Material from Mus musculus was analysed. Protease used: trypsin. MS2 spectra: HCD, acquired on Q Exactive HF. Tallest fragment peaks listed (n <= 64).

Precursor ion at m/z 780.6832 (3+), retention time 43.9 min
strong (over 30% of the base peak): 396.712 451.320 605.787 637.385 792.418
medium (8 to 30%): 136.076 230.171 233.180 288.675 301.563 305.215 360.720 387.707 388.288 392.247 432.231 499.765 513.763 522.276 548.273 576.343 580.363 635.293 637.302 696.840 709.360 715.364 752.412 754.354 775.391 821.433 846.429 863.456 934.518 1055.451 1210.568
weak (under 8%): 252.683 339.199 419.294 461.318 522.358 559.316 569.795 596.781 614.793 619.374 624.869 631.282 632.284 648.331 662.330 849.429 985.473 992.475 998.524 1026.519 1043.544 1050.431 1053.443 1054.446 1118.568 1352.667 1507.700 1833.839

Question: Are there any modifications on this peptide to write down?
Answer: Yes - a TMTpro tag on the N-terminus, phosphorylation on S7, phosphorylation on S10 and a TMTpro tag on K14.

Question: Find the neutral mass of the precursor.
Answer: Mass (neutral) 2339.028 Da, computed as (m/z − 1.00728) × 3.

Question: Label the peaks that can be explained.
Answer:
mz,ion
451.320,y1
580.363,y2
637.385,y3
752.412,y4
461.318,b1
576.343,b2
288.675,b2(2+)
339.199,b3(2+)
792.418,b4
396.712,b4(2+)
863.456,b5
432.231,b5(2+)
1026.519,b6
513.763,b6(2+)
619.374,y3-18
821.433,y5-98
934.518,y6-98
559.316,b2-17
775.391,b4-17
387.707,b4-18(2+)
846.429,b5-17
548.273,b7-98(2+)
1210.568,b8-98
605.787,b8-98(2+)
662.330,b9-98(2+)
998.524,a6
136.076,imm(Y)
305.215,intact tag

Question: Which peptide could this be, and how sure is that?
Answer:
  [+304.2071]-RDTDAYS[+79.9663]DLS[+79.9663]DGEK[+304.2071] [99%]

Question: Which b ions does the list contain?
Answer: b1, b2, b3, b4, b5 and b6.

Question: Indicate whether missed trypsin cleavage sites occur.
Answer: The count is 1, after R1.

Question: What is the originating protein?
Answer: Protein FAM131B (Fam131b, Q3TY60), residues 108 to 121.

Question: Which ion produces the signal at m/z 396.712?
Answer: Peak m/z 396.712 -> b4(2+): the first 4 residues (RDTD), charge 2+.